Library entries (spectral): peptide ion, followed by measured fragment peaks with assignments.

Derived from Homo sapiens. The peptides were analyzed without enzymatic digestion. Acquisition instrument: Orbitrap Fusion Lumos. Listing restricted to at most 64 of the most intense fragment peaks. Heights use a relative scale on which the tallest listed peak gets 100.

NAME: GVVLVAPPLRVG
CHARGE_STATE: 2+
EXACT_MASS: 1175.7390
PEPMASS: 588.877
Peak m/z & Relative & ion \\
120.081 & 11 &  \\
129.102 & 23 & a2 \\
157.097 & 5 & b2 \\
178.149 & 7 &  \\
183.149 & 5 & internal-PL-CO \\
185.164 & 3 & internal-VL-CO \\
211.143 & 5 & internal-PL \\
213.159 & 7 & internal-VL \\
217.133 & 9 &  \\
242.186 & 3 &  \\
245.128 & 10 &  \\
250.118 & 5 &  \\
256.165 & 35 & b3 \\
260.195 & 10 &  \\
319.702 & 8 & y6^2 \\
327.202 & 4 &  \\
341.217 & 3 &  \\
341.253 & 5 & a4 \\
358.211 & 3 &  \\
369.249 & 17 & b4 \\
412.291 & 4 &  \\
426.271 & 4 &  \\
440.286 & 16 &  \\
440.321 & 5 & a5 \\
443.132 & 3 &  \\
457.147 & 3 &  \\
461.143 & 5 &  \\
468.317 & 9 & b5 \\
471.127 & 7 &  \\
475.156 & 3 &  \\
488.163 & 3 &  \\
489.138 & 14 &  \\
499.159 & 5 &  \\
507.147 & 10 &  \\
511.357 & 5 & a6 \\
517.133 & 9 &  \\
517.169 & 7 &  \\
535.140 & 11 &  \\
535.181 & 7 &  \\
539.354 & 5 & b6 \\
541.345 & 3 & y5 \\
542.244 & 3 &  \\
638.398 & 100 & y6 \\
639.296 & 4 &  \\
657.310 & 4 &  \\
671.337 & 3 &  \\
686.865 & 3 &  \\
709.434 & 80 & y7 \\
786.371 & 5 &  \\
804.373 & 4 &  \\
808.504 & 51 & y8 \\
819.445 & 31 &  \\
863.792 & 3 &  \\
898.407 & 6 &  \\
915.497 & 3 &  \\
917.465 & 5 &  \\
921.586 & 22 & y9 \\
932.527 & 30 &  \\
977.341 & 6 &  \\
1026.099 & 4 &  \\
1029.581 & 87 &  \\
1069.827 & 4 &  \\
1070.114 & 4 &  \\
1176.650 & 58 &  \\
END
How sure: 0.99